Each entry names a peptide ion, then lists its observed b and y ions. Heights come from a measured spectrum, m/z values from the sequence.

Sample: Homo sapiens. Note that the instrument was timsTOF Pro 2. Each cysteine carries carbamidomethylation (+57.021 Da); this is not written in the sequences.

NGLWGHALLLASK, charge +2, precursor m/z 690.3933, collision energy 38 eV
mz:285.156; y:33; assignment:b3
mz:418.266; y:100; assignment:y4
mz:471.235; y:85; assignment:b4
mz:528.257; y:36; assignment:b5
mz:644.434; y:33; assignment:y6
mz:715.471; y:30; assignment:y7
mz:736.353; y:81; assignment:b7
mz:849.437; y:57; assignment:b8
mz:852.530; y:14; assignment:y8
mz:909.552; y:55; assignment:y9
mz:962.521; y:49; assignment:b9
mz:1095.631; y:100; assignment:y10
mz:1233.674; y:14; assignment:b12

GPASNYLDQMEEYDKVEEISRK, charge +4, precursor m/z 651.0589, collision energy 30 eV
mz:313.151; y:60; assignment:b4
mz:381.211; y:92; assignment:y6 2+
mz:427.194; y:58; assignment:b5
mz:494.793; y:98; assignment:y8 2+
mz:503.330; y:23; assignment:y4
mz:552.306; y:83; assignment:y9 2+
mz:590.257; y:53; assignment:b6
mz:632.373; y:12; assignment:y5
mz:633.838; y:24; assignment:y10 2+
mz:698.359; y:100; assignment:y11 2+
mz:703.341; y:60; assignment:b7
mz:761.415; y:56; assignment:y6
mz:762.881; y:50; assignment:y12 2+
mz:818.368; y:12; assignment:b8
mz:828.401; y:60; assignment:y13 2+
mz:860.484; y:53; assignment:y7
mz:892.430; y:33; assignment:y14 2+
mz:946.427; y:44; assignment:b9
mz:949.944; y:28; assignment:y15 2+
mz:988.579; y:35; assignment:y8
mz:1088.017; y:44; assignment:y17 2+
mz:1103.605; y:48; assignment:y9
mz:1188.555; y:12; assignment:y19 2+

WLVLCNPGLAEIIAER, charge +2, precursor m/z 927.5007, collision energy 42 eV
mz:300.171; y:100; assignment:b2
mz:304.162; y:17; assignment:y2
mz:375.199; y:49; assignment:y3
mz:488.283; y:37; assignment:y4
mz:1068.605; y:24; assignment:y10
mz:1253.635; y:32; assignment:b11
mz:1366.719; y:19; assignment:b12
mz:1554.831; y:28; assignment:y14
mz:1667.915; y:47; assignment:y15
mz:1679.883; y:23; assignment:b15

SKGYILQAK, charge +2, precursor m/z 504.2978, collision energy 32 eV
mz:218.150; y:52; assignment:y2
mz:346.208; y:22; assignment:y3
mz:459.293; y:42; assignment:y4
mz:549.303; y:22; assignment:b5
mz:572.377; y:60; assignment:y5
mz:662.387; y:18; assignment:b6
mz:735.440; y:46; assignment:y6
mz:792.461; y:100; assignment:y7

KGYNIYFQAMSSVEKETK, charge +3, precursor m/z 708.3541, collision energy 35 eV
mz:349.187; y:34; assignment:b3
mz:370.192; y:34; assignment:b6 2+
mz:443.727; y:100; assignment:b7 2+
mz:507.756; y:18; assignment:b8 2+
mz:519.760; y:72; assignment:y9 2+
mz:555.279; y:54; assignment:y10 2+
mz:576.314; y:52; assignment:b5
mz:634.341; y:53; assignment:y5
mz:739.377; y:21; assignment:b6
mz:907.473; y:18; assignment:y8
mz:938.451; y:17; assignment:b16 2+
mz:1085.542; y:31; assignment:b9
mz:1216.582; y:18; assignment:b10
mz:1237.609; y:8; assignment:y11

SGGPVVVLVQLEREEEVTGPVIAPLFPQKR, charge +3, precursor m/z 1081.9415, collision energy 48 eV
mz:398.203; y:26; assignment:b5
mz:443.269; y:49; assignment:y7 2+
mz:478.787; y:52; assignment:y8 2+
mz:497.272; y:12; assignment:b6
mz:528.325; y:84; assignment:y4
mz:535.329; y:73; assignment:y9 2+
mz:596.340; y:62; assignment:b7
mz:633.390; y:69; assignment:y11 2+
mz:661.901; y:37; assignment:y12 2+
mz:675.394; y:12; assignment:y5
mz:709.424; y:35; assignment:b8
mz:712.425; y:12; assignment:y13 2+
mz:796.936; y:17; assignment:b15 2+
mz:808.493; y:29; assignment:b9
mz:861.457; y:100; assignment:b16 2+
mz:885.531; y:62; assignment:y7
mz:910.991; y:62; assignment:b17 2+
mz:956.568; y:38; assignment:y8
mz:961.515; y:91; assignment:b18 2+
mz:990.026; y:12; assignment:b19 2+
mz:1033.573; y:40; assignment:y18 2+
mz:1038.552; y:24; assignment:b20 2+
mz:1049.635; y:29; assignment:b11
mz:1069.652; y:43; assignment:y9
mz:1088.086; y:19; assignment:b21 2+
mz:1180.147; y:38; assignment:b23 2+
mz:1265.773; y:17; assignment:y11
mz:1268.200; y:12; assignment:y22 2+
mz:1322.794; y:49; assignment:y12
mz:1324.742; y:29; assignment:y23 2+
mz:1374.276; y:11; assignment:y24 2+
mz:1423.811; y:28; assignment:y25 2+
mz:1423.842; y:24; assignment:y13
mz:1463.822; y:51; assignment:b14
mz:1473.345; y:60; assignment:y26 2+
mz:1592.864; y:30; assignment:b15

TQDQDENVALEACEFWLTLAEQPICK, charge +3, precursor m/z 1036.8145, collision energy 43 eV
mz:307.143; y:29; assignment:y2
mz:473.199; y:24; assignment:b4
mz:517.280; y:100; assignment:y4
mz:588.226; y:35; assignment:b5
mz:645.339; y:12; assignment:y5
mz:679.860; y:55; assignment:y11 2+
mz:717.269; y:42; assignment:b6
mz:774.381; y:52; assignment:y6
mz:831.312; y:9; assignment:b7
mz:845.419; y:41; assignment:y7
mz:930.380; y:50; assignment:b8
mz:958.503; y:9; assignment:y8
mz:1001.417; y:11; assignment:b9
mz:1059.550; y:51; assignment:y9
mz:1114.501; y:45; assignment:b10
mz:1172.634; y:53; assignment:y10
mz:1243.544; y:44; assignment:b11
mz:1314.581; y:35; assignment:b12
mz:1358.714; y:27; assignment:y11
mz:1603.654; y:19; assignment:b14

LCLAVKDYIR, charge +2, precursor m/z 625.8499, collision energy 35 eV
mz:274.122; y:36; assignment:b2
mz:387.206; y:31; assignment:b3
mz:451.266; y:17; assignment:y3
mz:458.243; y:31; assignment:b4
mz:566.293; y:60; assignment:y4
mz:694.388; y:100; assignment:y5
mz:793.457; y:88; assignment:y6
mz:864.494; y:100; assignment:y7
mz:963.497; y:58; assignment:b8
mz:977.578; y:72; assignment:y8
mz:1137.609; y:32; assignment:y9

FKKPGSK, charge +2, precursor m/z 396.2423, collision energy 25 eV
mz:276.171; y:16; assignment:b2
mz:291.166; y:32; assignment:y3
mz:388.219; y:88; assignment:y4
mz:404.266; y:8; assignment:b3
mz:516.314; y:100; assignment:y5
mz:558.340; y:12; assignment:b5
mz:644.409; y:47; assignment:y6
mz:645.372; y:3; assignment:b6

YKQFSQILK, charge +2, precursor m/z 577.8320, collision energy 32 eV
mz:260.197; y:90; assignment:y2
mz:292.166; y:80; assignment:b2
mz:373.281; y:28; assignment:y3
mz:420.224; y:61; assignment:b3
mz:501.340; y:61; assignment:y4
mz:567.293; y:67; assignment:b4
mz:588.372; y:16; assignment:y5
mz:654.325; y:53; assignment:b5
mz:735.440; y:100; assignment:y6
mz:782.383; y:28; assignment:b6
mz:863.499; y:54; assignment:y7
mz:895.467; y:78; assignment:b7
mz:991.594; y:33; assignment:y8
mz:1008.551; y:30; assignment:b8

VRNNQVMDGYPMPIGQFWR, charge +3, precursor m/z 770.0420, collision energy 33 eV
mz:356.198; y:26; assignment:b6 2+
mz:361.198; y:5; assignment:y2
mz:452.245; y:53; assignment:y7 2+
mz:479.232; y:21; assignment:b8 2+
mz:484.263; y:9; assignment:b4
mz:507.743; y:41; assignment:b9 2+
mz:508.267; y:33; assignment:y3
mz:517.766; y:24; assignment:y8 2+
mz:566.292; y:100; assignment:y9 2+
mz:589.275; y:35; assignment:b10 2+
mz:612.321; y:17; assignment:b5
mz:636.325; y:4; assignment:y4
mz:637.801; y:24; assignment:b11 2+
mz:647.824; y:20; assignment:y10 2+
mz:693.347; y:31; assignment:y5
mz:703.321; y:24; assignment:b12 2+
mz:711.390; y:39; assignment:b6
mz:806.431; y:21; assignment:y6
mz:842.430; y:9; assignment:b7
mz:903.484; y:62; assignment:y7
mz:957.457; y:4; assignment:b8
mz:1014.479; y:24; assignment:b9
mz:1034.524; y:18; assignment:y8
mz:1131.577; y:43; assignment:y9
mz:1177.542; y:27; assignment:b10
mz:1405.635; y:13; assignment:b12
mz:1466.688; y:20; assignment:y12

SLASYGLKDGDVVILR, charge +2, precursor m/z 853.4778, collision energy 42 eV
mz:201.123; y:72; assignment:b2
mz:272.160; y:82; assignment:b3
mz:288.203; y:15; assignment:y2
mz:500.355; y:35; assignment:y4
mz:522.256; y:35; assignment:b5
mz:599.424; y:37; assignment:y5
mz:771.472; y:17; assignment:y7
mz:886.499; y:17; assignment:y8
mz:935.483; y:15; assignment:b9
mz:1014.594; y:17; assignment:y9
mz:1107.532; y:86; assignment:b11
mz:1184.700; y:100; assignment:y11
mz:1347.763; y:34; assignment:y12
mz:1418.753; y:40; assignment:b14
mz:1434.795; y:17; assignment:y13

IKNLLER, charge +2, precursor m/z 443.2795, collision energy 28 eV
mz:242.186; y:11; assignment:b2
mz:304.162; y:24; assignment:y2
mz:356.229; y:15; assignment:b3
mz:417.246; y:18; assignment:y3
mz:530.330; y:55; assignment:y4
mz:644.373; y:100; assignment:y5
mz:772.468; y:24; assignment:y6

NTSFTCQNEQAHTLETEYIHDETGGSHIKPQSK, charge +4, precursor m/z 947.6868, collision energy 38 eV
mz:216.098; y:33; assignment:b2
mz:450.198; y:63; assignment:b4
mz:459.256; y:47; assignment:y4
mz:519.788; y:66; assignment:y10 2+
mz:551.246; y:100; assignment:b5
mz:634.833; y:37; assignment:y12 2+
mz:760.876; y:18; assignment:y14 2+
mz:953.378; y:58; assignment:b8
mz:963.471; y:14; assignment:y17 2+
mz:1078.516; y:60; assignment:y19 2+
mz:1082.421; y:63; assignment:b9
mz:1254.112; y:53; assignment:y22 2+
mz:1476.123; y:16; assignment:b26 2+
mz:1520.745; y:33; assignment:y14